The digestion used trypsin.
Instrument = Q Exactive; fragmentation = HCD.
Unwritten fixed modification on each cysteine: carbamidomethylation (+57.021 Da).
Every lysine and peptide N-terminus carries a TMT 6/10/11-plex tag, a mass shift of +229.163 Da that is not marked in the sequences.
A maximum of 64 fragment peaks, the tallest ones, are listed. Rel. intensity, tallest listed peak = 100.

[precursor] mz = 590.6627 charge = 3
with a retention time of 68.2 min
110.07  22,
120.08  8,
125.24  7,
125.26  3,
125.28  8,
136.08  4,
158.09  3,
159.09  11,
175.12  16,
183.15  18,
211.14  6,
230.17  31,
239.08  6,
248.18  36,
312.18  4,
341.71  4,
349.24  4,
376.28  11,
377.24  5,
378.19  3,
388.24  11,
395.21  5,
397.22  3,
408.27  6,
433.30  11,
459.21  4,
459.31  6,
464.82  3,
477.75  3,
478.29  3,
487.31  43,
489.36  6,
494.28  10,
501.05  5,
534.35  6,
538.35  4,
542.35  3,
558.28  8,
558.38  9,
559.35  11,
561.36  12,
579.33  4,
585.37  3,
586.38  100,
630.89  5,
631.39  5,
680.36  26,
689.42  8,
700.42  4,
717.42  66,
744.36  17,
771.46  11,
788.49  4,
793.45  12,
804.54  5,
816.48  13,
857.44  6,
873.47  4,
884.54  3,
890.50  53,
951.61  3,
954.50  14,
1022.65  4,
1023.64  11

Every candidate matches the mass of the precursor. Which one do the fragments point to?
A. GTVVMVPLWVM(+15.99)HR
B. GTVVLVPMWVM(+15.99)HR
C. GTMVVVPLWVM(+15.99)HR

Candidate A.

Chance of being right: 99%
Fragment assignments: {"y1": 175.12, "y2": 312.18, "y3": 459.21, "y4": 558.28, "y5": 744.36, "y6": 857.44, "y7": 954.50, "y7++": 477.75, "b2": 388.24, "b3": 487.31, "b4": 586.38, "b5": 717.42, "b6": 816.48, "y1-NH3": 158.09, "y3-CH4SO": 395.21, "y4-CH4SO": 494.28, "y5-CH4SO": 680.36, "y6-CH4SO": 793.45, "y7-CH4SO": 890.50, "a3": 459.31, "a4": 558.38, "a5": 689.42, "a6": 788.49, "internal PL-CO": 183.15, "internal PL": 211.14, "internal PLW": 397.22, "immonium H": 110.07, "immonium W": 159.09, "whole tag": 230.17}